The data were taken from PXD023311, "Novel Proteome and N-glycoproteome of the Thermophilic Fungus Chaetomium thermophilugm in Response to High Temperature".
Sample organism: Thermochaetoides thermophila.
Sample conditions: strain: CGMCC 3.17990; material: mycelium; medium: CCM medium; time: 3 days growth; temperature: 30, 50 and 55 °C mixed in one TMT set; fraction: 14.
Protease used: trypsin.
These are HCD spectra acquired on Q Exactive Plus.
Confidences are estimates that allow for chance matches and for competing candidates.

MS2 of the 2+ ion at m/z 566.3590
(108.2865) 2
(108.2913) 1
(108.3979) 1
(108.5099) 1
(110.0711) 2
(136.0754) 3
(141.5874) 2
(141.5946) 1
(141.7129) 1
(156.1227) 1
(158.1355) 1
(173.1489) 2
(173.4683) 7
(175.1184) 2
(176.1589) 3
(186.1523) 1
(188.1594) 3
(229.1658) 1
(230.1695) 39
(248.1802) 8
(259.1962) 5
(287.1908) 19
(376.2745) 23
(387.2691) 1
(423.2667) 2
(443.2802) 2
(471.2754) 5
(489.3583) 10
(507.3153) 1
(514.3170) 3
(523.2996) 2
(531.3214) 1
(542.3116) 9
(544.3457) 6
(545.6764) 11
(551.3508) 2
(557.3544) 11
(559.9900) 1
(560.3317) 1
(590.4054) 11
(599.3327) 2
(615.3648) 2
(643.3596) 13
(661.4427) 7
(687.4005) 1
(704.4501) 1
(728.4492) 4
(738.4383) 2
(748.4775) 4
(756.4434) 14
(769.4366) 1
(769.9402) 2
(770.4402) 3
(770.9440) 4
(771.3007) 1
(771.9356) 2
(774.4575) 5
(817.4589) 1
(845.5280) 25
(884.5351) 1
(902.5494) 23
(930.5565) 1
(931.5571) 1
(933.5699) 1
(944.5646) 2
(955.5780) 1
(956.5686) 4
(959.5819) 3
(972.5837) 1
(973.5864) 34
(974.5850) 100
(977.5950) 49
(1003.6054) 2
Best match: [+229.1629]-GPSATIK[+229.1629]
Estimated confidence: 0.99
Mods: a TMT 6/10/11-plex tag on the N-terminus and a TMT 6/10/11-plex tag on K7
Elemental formula: C45[13C]8H92N10[15N]2O14
Calculated mass: 1130.7065 Da
Mass error: -2.7 ppm
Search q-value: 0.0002
Species: Chaetomium thermophilum
Stretches of unproven order: none
What each peak is: cleaved tag = 230.1695 | a1 = 259.1962 | b1 = 287.1908 | y1 = 376.2745 | y6++ = 423.2667 | a3 = 443.2802 | b3 = 471.2754 | y2 = 489.3583 | a4 = 514.3170 | b4 = 542.3116 | precursor-H2O++ = 557.3544 | y3 = 590.4054 | a5 = 615.3648 | b5 = 643.3596 | y4 = 661.4427 | a6 = 728.4492 | b6-H2O = 738.4383 | y5 = 748.4775 | b6 = 756.4434 | y6 = 845.5280